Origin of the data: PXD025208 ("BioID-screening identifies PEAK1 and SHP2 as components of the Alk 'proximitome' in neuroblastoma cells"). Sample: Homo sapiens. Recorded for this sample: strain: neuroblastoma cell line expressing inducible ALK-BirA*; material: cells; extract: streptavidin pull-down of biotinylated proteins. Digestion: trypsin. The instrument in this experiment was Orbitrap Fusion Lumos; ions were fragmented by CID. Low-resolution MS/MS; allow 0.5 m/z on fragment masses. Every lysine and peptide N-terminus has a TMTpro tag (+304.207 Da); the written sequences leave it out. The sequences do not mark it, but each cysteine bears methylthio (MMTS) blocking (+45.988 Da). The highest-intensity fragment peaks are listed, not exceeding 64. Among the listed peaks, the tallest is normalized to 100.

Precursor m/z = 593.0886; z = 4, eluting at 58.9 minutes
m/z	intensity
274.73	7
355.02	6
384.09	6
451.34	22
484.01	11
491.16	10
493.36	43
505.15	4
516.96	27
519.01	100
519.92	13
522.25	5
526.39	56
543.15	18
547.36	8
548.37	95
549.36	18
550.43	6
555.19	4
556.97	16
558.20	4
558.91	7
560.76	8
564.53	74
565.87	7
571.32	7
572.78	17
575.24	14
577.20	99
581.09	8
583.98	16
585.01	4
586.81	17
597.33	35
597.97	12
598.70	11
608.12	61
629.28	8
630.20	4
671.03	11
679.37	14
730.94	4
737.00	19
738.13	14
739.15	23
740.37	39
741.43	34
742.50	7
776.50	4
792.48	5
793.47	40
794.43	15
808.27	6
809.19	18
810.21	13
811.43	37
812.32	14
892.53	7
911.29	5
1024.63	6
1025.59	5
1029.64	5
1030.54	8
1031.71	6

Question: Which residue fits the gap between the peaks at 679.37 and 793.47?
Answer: The separation is 114.10, consistent with asparagine (N) at residue mass 114.04.

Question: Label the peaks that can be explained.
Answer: 274.73: y2++, 451.34: y1, 493.36: b7+++, 526.39: b8+++, 548.37: y2, 549.36: y2 M+1, 564.53: b9+++, 597.33: b5++, 608.12: b10+++, 671.03: b6++, 679.37: y3, 776.50: y4-NH3, 793.47: y4, 794.43: y4 M+1, 892.53: y5, 1029.64: y6

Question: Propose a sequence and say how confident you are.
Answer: LKMPDM[Oxidation]HVNMPK
P(correct): 90%
Runners-up: LKM[Oxidation]PDMHVNMPK, probability 5%
Same sequence; the site is what is uncertain.

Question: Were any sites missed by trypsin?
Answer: The enzyme failed to cut after K2, giving a count of 1.